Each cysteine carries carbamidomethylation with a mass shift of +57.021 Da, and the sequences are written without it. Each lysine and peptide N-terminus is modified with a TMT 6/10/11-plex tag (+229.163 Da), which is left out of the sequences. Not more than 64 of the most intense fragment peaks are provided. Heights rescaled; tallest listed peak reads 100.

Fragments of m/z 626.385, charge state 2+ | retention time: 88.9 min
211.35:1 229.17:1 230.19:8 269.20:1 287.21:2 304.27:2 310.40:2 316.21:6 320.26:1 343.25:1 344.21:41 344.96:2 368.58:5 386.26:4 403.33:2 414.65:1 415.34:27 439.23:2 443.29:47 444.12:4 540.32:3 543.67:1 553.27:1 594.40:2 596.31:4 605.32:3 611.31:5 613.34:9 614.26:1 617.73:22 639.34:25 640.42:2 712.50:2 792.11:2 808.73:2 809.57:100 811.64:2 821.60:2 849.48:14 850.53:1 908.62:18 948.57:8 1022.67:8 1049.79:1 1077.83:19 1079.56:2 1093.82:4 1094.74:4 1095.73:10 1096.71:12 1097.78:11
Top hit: NVPVPIVER (prob. 99%)
Modifications: only the fixed ones; Formula: C54[13C]4H99N14[15N]O15; Matched intensity: 74%; Cleavages seen: 7 of 8; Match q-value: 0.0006; Protein: Eukaryotic translation initiation factor 5A (PAPYR_5314, A0ABQ8UHU4); Position in protein: 81-89; Termini: one end was not made by the enzyme
Assignments: 316.21: a1 | 344.21: b1 | 386.26: y3-NH3 | 415.34: a2 | 443.29: b2 | 444.12: b2 iso1 | 540.32: b3 | 596.31: y5-NH3 | 611.31: a4 | 613.34: y5 | 614.26: y5 iso1 | 639.34: b4 | 640.42: b4 iso1 | 809.57: y7 | 821.60: a6 | 849.48: b6 | 850.53: b6 iso1 | 908.62: y8 | 948.57: b7 | 1077.83: b8

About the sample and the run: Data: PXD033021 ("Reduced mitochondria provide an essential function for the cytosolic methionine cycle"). Origin (species): Paratrimastix pyriformis. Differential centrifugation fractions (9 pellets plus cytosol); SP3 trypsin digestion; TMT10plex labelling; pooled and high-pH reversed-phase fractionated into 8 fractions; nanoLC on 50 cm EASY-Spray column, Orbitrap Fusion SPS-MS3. Sample conditions: material: cells; tmt channels: differential centrifugation subcellular fractions (LOPIT). Protein cleavage by trypsin. MS instrument: Orbitrap Fusion | fragmentation: CID. Fragments were measured at unit resolution, so match them within 0.5 m/z.